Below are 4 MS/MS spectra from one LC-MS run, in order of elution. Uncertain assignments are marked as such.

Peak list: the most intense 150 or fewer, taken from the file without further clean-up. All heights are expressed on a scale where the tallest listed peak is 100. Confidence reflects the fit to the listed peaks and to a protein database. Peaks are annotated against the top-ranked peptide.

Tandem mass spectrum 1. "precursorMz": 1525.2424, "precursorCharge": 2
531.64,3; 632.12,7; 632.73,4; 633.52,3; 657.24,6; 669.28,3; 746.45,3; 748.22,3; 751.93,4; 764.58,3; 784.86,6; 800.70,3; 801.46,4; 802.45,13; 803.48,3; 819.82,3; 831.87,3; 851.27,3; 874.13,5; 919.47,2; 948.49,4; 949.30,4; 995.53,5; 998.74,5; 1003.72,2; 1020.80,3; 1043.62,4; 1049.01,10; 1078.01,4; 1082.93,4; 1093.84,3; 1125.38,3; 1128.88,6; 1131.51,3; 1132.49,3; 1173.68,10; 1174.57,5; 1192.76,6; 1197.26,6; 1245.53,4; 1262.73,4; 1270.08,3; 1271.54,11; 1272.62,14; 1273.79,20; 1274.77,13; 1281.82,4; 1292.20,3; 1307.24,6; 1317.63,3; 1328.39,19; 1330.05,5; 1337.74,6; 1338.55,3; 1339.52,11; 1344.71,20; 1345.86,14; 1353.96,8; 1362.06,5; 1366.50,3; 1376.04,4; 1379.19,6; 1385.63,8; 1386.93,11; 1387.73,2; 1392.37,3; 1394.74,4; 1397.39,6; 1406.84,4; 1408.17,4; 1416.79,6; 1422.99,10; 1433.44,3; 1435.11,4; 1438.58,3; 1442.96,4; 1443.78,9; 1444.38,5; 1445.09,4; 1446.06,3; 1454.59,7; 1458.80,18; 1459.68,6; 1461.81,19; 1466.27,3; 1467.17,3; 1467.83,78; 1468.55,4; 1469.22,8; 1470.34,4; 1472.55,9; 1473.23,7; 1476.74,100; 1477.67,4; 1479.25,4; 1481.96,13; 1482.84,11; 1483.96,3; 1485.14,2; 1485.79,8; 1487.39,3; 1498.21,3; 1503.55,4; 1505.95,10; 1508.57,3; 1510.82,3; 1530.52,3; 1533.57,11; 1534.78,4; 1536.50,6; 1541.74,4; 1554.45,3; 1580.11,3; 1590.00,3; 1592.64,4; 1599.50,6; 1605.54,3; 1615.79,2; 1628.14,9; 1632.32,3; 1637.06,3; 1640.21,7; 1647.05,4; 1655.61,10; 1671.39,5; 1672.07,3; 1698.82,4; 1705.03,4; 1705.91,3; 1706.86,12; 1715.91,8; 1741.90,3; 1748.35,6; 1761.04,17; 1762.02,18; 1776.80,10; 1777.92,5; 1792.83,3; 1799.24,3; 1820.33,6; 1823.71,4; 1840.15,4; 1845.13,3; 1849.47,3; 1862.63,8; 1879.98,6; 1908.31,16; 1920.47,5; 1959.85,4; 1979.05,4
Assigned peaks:
ion	m/z
p-H3PO4 2+	1476.74
y9	1273.79
y10	1344.71
y14 isotope	1762.02
y14	1761.04
y10 isotope	1345.86
b6-H2O	802.45
y9 isotope	1274.77
b10-H2O	1271.54
b15	1776.80
y11 or b12	1443.78
b15 isotope	1777.92
y6	948.49
b13-H3PO4	1508.57
y4	764.58
b6-H2O isotope	803.48
y4-H2O	746.45
Interpretation: [TMT6plex]-GDVMSTAC[Carbamidomethyl]GT[Phospho]PGYVAPEVLAQK[TMT6plex]PY, probability 0.30; else [TMT6plex]-GDVMS[Phospho]TAC[Carbamidomethyl]GTPGYVAPEVLAQK[TMT6plex]PY, probability 0.20; else [TMT6plex]-GDVMST[Phospho]AC[Carbamidomethyl]GTPGYVAPEVLAQK[TMT6plex]PY, probability 0.15

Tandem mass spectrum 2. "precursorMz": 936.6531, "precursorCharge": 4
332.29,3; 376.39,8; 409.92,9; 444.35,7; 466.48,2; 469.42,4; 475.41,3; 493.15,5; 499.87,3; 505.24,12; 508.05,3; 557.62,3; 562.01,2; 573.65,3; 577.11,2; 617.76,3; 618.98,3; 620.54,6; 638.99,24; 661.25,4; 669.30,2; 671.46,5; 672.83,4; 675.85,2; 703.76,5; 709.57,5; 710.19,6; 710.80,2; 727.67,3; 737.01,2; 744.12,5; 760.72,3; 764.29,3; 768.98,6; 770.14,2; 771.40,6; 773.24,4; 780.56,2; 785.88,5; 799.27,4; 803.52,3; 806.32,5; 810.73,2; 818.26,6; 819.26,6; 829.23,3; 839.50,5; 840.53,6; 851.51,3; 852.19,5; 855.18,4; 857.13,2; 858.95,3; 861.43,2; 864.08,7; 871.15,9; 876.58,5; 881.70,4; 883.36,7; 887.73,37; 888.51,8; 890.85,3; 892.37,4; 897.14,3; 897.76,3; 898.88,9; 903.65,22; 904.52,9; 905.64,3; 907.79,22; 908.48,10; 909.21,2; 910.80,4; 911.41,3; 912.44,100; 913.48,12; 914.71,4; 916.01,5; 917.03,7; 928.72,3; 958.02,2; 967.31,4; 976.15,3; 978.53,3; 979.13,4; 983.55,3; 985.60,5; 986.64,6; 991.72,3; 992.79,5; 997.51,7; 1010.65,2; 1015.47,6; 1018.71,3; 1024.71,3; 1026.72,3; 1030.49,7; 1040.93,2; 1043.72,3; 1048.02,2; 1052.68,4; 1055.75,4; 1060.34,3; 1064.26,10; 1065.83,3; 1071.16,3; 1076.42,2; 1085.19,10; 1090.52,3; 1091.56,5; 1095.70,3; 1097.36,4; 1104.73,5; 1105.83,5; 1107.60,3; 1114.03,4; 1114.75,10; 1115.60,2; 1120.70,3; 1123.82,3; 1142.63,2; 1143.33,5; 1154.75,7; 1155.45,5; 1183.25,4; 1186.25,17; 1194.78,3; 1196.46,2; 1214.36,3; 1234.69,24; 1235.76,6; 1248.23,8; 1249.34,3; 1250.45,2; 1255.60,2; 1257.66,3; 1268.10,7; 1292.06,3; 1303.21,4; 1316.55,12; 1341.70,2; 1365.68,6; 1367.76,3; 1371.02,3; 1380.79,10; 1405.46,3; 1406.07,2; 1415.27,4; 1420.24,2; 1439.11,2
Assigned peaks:
ion	m/z
p-H3PO4 4+	912.44
y12 2+ or y6-H3PO4	887.73
b20 2+	1234.69
y8 2+	638.99
b15-H3PO4 2+	907.79
b21 2+	1316.55
y2	505.24
y16 2+	1064.26
y17 2+	1114.75
y21-H3PO4 3+	871.15
y5 2+	409.92
y1	376.39
b5	771.40
b6-H3PO4	840.53
y9-H3PO4	1341.70
Interpretation: [TMT6plex]-TLEVVS[Phospho]PSQS[Phospho]VTGS[Phospho]AGHTPYYQS[Phospho]PTDEK[TMT6plex], probability 0.25; else [TMT6plex]-TLEVVS[Phospho]PSQS[Phospho]VTGSAGHT[Phospho]PYYQS[Phospho]PTDEK[TMT6plex], probability 0.25; else [TMT6plex]-TLEVVS[Phospho]PS[Phospho]QSVTGS[Phospho]AGHTPYYQS[Phospho]PTDEK[TMT6plex], probability 0.15; else [TMT6plex]-TLEVVS[Phospho]PSQSVT[Phospho]GS[Phospho]AGHTPYYQS[Phospho]PTDEK[TMT6plex], probability 0.10

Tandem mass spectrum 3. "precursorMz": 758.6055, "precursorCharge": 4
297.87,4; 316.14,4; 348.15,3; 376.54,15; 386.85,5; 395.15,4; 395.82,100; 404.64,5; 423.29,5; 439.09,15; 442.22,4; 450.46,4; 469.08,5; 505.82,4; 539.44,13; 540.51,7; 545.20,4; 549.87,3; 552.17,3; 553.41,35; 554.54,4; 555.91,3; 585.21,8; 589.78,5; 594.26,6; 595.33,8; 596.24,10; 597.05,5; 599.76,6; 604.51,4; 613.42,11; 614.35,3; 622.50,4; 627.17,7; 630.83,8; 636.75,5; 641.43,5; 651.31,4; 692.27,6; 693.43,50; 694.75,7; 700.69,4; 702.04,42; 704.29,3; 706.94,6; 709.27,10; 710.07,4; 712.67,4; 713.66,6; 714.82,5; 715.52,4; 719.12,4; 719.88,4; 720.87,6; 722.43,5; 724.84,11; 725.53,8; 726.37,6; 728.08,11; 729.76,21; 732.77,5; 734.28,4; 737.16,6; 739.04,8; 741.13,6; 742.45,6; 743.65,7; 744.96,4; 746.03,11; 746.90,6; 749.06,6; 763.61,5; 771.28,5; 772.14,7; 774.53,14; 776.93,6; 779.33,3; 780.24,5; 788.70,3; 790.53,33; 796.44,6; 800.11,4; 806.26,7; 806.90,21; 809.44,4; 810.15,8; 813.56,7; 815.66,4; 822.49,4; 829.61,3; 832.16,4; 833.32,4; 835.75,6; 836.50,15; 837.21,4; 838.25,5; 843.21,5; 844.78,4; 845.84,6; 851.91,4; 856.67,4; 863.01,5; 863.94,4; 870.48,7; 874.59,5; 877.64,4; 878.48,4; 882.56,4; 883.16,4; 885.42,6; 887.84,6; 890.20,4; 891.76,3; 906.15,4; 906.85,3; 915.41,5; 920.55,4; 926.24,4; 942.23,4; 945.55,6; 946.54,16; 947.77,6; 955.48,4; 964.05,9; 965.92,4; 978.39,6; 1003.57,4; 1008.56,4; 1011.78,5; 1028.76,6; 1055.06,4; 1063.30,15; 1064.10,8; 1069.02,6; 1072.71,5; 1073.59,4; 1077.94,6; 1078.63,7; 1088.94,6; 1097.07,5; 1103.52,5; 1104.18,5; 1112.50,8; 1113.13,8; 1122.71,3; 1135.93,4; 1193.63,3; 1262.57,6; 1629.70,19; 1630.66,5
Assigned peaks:
ion	m/z
y5 2+	395.82
y4	693.43
y8 2+	553.41
y5	790.53
b6	946.54
y1	376.54
y18-H2O 2+	1063.30
b4	774.53
y2	539.44
b9-H2O	1262.57
y7	1008.56
y6	877.64
b8	1193.63
Interpretation: [TMT6plex]-YAYFN[Deamidated]GC[Carbamidomethyl]SSPTAPLS[Phospho]PMSPPGYK[TMT6plex], probability 0.90
Modified residues: a TMT 6/10/11-plex tag on the N-terminus, deamidation on N5, carbamidomethylation on C7, phosphorylation on S15 and a TMT 6/10/11-plex tag on K23
Bond coverage: 10 of 22
From protein: Gap junction alpha-1 protein (Gja1, P23242)
Position in protein: 265-287

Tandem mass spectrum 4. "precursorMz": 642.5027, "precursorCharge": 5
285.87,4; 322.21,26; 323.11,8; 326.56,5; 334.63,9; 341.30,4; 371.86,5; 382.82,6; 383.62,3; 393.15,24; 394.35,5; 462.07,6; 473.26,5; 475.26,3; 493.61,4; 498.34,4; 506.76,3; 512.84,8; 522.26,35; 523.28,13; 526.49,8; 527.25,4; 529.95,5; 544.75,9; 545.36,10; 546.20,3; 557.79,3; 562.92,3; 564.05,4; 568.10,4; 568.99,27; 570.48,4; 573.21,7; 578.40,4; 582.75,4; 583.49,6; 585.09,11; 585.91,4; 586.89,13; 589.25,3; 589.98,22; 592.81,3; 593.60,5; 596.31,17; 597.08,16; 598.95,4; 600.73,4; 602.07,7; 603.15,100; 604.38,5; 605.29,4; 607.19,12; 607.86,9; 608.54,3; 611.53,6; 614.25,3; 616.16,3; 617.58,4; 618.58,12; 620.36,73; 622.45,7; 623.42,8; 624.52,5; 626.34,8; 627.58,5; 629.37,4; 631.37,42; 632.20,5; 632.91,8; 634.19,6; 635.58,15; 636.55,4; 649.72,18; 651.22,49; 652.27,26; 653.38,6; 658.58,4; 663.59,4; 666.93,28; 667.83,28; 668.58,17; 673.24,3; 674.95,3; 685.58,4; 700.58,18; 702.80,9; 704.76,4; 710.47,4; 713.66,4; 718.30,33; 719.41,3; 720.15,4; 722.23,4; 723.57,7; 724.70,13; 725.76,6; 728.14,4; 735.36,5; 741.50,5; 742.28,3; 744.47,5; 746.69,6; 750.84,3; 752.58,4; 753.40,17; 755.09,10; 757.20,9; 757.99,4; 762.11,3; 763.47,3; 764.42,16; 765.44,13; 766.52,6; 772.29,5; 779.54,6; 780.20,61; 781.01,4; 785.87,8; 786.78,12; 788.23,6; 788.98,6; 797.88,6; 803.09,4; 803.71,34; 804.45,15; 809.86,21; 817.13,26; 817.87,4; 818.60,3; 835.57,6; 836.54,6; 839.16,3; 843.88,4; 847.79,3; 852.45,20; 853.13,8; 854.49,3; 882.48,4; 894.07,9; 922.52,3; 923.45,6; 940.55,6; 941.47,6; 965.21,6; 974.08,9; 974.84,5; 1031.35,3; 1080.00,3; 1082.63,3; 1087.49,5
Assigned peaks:
ion	m/z
b7 2+	603.15
y5	651.22
b8 2+ or y11 2+	631.37
y4	522.26
b13-H3PO4 2+	803.71
b9 2+ or y12 2+	666.93
y16 2+ or b12 2+	817.13
y2	322.21
y5 isotope	652.27
y3	393.15
b13 2+	852.45
y6	764.42
y4 isotope	523.28
y13 2+	702.80
y19 2+ or b16 2+	974.08
b14-H2O 2+	894.07
y8	922.52
Interpretation: [TMT6plex]-RLS[Phospho]LES[Phospho]EGANEGATAAPELSALEEAFR at M+1, probability 0.50; else [TMT6plex]-RLSLESEGANEGAT[Phospho]AAPELS[Phospho]ALEEAFR at M+1, probability 0.35; else [TMT6plex]-RLS[Phospho]LESEGANEGAT[Phospho]AAPELSALEEAFR at M+1, probability 0.05
From protein: Tubulin polymerization-promoting protein (Tppp, Q7TQD2)
Position in protein: 29-55

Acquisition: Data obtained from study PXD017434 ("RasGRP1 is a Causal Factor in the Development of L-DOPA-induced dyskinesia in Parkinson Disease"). The sample derives from Mus musculus. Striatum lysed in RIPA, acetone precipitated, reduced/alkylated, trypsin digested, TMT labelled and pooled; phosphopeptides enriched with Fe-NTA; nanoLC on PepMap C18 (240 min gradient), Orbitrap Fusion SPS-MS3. Experimental condition: material: striatum; treatment: L-DOPA; extract: phosphopeptide enrichment (Fe-NTA). The protease here was trypsin. Note that the data were acquired on Orbitrap Fusion with CID fragmentation. Fragment tolerance: 0.5 m/z.